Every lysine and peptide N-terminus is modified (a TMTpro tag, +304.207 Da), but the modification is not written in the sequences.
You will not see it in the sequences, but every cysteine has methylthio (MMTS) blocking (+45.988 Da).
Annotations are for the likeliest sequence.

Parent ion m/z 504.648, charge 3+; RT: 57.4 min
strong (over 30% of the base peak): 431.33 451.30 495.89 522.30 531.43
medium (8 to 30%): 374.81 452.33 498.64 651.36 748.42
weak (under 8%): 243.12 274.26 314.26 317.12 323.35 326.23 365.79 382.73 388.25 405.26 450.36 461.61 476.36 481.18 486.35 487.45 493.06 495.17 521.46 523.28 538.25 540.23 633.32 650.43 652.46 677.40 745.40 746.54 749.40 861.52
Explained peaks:
y1 +K: 451.30
y2 +A: 522.30
y3 +E: 651.36
y3++: 326.23
y4++ +L: 382.73
b4: 677.40
b5 +A: 748.42
b5++: 374.81
b6 +L: 861.52
b6++: 431.33
b7++ +E: 495.89
b8++ +A: 531.43
y3-H2O: 633.32
b5-H2O++: 365.79
parent-H2O+++: 498.64
y1 isotope: 452.33
y2 isotope: 523.28
y3 isotope: 652.46
b5 isotope: 749.40
Leading candidate: STIAALEAK (0.55); else ATISALEAK (0.25); else ASITALEAK (0.20)
More than one sequence is compatible with the scan.

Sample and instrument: The sample was sourced from Homo sapiens. Conditions of this sample: strain: neuroblastoma cell line expressing inducible ALK-BirA*; material: cells; extract: streptavidin pull-down of biotinylated proteins. Proteins were proteolysed with trypsin. Data were collected with CID fragmentation on Orbitrap Fusion Lumos. Fragment m/z values are accurate only to about 0.5.